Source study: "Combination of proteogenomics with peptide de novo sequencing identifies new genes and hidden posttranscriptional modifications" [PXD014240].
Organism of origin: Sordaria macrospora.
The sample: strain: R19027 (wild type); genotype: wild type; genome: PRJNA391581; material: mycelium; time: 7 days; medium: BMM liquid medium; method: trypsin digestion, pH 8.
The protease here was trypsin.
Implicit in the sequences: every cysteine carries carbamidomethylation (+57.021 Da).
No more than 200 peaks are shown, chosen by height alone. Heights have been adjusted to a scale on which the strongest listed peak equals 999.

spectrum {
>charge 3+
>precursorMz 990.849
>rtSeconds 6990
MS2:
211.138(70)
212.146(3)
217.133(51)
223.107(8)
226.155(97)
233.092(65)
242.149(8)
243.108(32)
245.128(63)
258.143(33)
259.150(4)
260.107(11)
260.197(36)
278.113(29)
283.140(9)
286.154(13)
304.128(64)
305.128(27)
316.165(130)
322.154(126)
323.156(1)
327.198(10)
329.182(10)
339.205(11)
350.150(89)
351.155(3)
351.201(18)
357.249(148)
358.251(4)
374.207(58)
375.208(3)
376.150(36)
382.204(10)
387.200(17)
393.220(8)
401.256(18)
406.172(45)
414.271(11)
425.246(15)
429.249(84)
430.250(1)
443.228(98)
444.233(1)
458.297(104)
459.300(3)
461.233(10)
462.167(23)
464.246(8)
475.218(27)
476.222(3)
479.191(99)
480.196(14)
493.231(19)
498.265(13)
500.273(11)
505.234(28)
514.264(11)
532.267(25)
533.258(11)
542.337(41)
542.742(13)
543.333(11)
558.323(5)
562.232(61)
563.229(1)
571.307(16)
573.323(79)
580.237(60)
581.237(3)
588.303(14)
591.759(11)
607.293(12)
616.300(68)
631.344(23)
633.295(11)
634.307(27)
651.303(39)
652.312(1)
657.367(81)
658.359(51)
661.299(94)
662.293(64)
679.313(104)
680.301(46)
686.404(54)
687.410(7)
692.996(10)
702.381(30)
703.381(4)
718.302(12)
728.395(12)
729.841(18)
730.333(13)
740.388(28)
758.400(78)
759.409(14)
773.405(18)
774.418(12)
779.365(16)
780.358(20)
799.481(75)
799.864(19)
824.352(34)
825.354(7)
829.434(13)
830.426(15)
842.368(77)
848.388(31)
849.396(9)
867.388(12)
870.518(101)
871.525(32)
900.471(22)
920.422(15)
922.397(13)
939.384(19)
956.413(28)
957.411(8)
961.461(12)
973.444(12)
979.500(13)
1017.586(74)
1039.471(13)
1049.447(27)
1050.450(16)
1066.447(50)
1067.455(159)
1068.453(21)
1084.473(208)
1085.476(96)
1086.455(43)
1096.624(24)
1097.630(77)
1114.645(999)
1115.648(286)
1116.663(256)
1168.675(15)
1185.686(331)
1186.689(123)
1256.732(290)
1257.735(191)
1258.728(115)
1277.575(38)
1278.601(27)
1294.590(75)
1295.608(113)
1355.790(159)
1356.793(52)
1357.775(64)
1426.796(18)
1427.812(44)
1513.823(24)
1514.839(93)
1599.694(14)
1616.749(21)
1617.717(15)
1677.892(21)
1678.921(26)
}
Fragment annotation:
* 260.197 = y2 +KL
* 357.249 = y3 +P
* 458.297 = y4 +T
* 573.323 = y5 +D
* 686.404 = y6 +L
* 799.481 = y7 +L
* 870.518 = y8 +A
* 1017.586 = y9 +F
* 1114.645 = y10 +P
* 1185.686 = y11 +A
* 1256.732 = y12 +A
* 1355.790 = y13 +V
* 350.150 = b2 +WY
* 479.191 = b3 +E
* 580.237 = b4 +T
* 679.313 = b5 +V
* 842.368 = b6 +Y
* 956.413 = b7 +N
* 1084.473 = b8 +Q
* 1294.590 = b10 +PI
* 1096.624 = y10-18
* 1097.630 = y10-17
* 1168.675 = y11-17
* 562.232 = b4-18
* 661.299 = b5-18
* 824.352 = b6-18
* 939.384 = b7-17
* 1066.447 = b8-18
* 1067.455 = b8-17
* 1277.575 = b10-17
* 322.154 = a2
* 217.133 = internal PF-28
* 226.155 = internal PK
* 242.149 = internal AVA
* 243.108 = internal NQ
* 245.128 = internal PF
* 258.143 = internal SAV
* 278.113 = internal YN
* 316.165 = internal APF
* 329.182 = internal SAVA
* 339.205 = internal QPI
* 374.207 = internal PIY
* 387.200 = internal AAPF
* 406.172 = internal YNQ
* 429.249 = internal PFAL
* 493.231 = internal YETV
* 631.344 = internal PIYSAV
* 323.156 = a2 13C
* 351.155 = b2 13C
* 358.251 = y3 13C
* 375.208 = internal PIY 13C
* 430.250 = internal PFAL 13C
* 459.300 = y4 13C
* 480.196 = b3 13C
* 581.237 = b4 13C
* 687.410 = y6 13C
* 825.354 = b6-18 13C
* 871.525 = y8 13C
* 957.411 = b7 13C
* 1068.453 = b8-17 13C
* 1085.476 = b8 13C
* 1115.648 = y10 13C
* 1186.689 = y11 13C
* 1257.735 = y12 13C
* 1258.728 = y12 13C2
* 1356.793 = y13 13C
Candidate peptides:
  WYETVYNQPIYSAVAAPFALLDTPKL - almost certain
Modifications: none | Molecular formula: C143H208N30O39 | Calculated monoisotopic mass: 2969.5215 Da | Protein match: Uncharacterized protein (SMACR_02671, A0A8S9A356) | Protein positions: 188-213 | Organism: Sordaria macrospora | Specificity: one end was not made by the enzyme